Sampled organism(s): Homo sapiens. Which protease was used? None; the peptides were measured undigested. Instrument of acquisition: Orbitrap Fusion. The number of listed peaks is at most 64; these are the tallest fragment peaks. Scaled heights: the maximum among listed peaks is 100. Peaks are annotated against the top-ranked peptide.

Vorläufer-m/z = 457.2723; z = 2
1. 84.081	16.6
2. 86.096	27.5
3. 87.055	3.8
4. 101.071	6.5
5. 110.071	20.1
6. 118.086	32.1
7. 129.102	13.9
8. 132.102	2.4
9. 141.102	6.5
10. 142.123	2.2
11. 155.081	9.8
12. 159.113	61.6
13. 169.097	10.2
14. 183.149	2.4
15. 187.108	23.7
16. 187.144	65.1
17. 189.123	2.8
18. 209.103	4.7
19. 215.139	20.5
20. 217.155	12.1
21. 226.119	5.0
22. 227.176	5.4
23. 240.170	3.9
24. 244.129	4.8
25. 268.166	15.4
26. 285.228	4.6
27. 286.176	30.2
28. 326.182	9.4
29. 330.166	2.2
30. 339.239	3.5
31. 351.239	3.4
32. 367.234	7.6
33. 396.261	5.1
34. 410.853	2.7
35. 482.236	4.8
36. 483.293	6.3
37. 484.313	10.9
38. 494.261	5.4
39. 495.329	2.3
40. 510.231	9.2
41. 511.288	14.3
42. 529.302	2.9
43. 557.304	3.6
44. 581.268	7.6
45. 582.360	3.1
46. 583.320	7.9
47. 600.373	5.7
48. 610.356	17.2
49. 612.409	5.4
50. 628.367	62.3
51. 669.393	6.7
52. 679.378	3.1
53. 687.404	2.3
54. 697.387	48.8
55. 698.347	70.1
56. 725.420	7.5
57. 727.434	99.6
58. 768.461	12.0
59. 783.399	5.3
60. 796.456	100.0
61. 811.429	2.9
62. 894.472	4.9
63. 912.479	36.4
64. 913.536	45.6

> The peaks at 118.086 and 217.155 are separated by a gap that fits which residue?
A gap of 99.069 fits valine (V), residue mass 99.068.

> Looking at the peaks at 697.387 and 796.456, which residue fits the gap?
Gap of 99.069 observed, consistent with residue mass 99.068 for valine (V).

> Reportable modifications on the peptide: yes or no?
None.

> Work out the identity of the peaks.
y1 118.086
y2 217.155
y5 484.313
y6 612.409
y7 727.434
b2 187.108
b7 697.387
b8 796.456
b2-18 169.097
b7-18 679.378
a2 159.113
a7 669.393
a8 768.461
p 913.536
int PG 155.081
int DK 244.129
int PGI 268.166
int PGIV 367.234
int KPGI 396.261
immonium K-17 84.081
immonium L/I 86.096

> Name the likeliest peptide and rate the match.
SVDKPGIVV
How sure: 0.98
Looks chimeric with: TLDGSLHAV (2+, m/z 456.74): y2 189.123, b2 215.139, y3 326.182, b3 330.166, y6 583.320, y7 698.347, y8 811.429